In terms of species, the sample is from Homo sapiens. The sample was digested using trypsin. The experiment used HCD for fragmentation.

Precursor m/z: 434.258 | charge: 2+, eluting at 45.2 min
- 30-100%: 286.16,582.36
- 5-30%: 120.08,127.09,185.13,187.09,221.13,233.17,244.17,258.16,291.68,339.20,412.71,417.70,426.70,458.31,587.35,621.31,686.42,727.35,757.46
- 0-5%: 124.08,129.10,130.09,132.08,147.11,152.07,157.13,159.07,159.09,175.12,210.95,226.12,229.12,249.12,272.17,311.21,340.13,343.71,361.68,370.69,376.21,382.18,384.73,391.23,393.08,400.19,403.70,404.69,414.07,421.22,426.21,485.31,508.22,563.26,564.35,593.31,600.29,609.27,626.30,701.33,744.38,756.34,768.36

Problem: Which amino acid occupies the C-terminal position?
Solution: Residue: lysine (K).

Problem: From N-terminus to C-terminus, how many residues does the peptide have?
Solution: 8 residues.

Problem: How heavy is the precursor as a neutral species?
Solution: By the relation M = (m/z − 1.00728) × 2, M is 866.501 Da.

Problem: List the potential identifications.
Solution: VWPGALPK
Est. probability: 98%
Runners-up: none

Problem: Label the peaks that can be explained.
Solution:
mz,ion
582.36,y6
286.16,b2
258.16,a2
291.68,y6^2+
244.17,y2
339.20,PGAL internal
185.13,AL internal
226.12,PGA internal
147.11,y1
157.13,AL-CO internal
485.31,y5
159.09,Imm-W
384.73,y7^2+
129.10,y1-H2O
376.21,y7-NH3^2+
130.09,y1-NH3

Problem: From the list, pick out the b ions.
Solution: b2.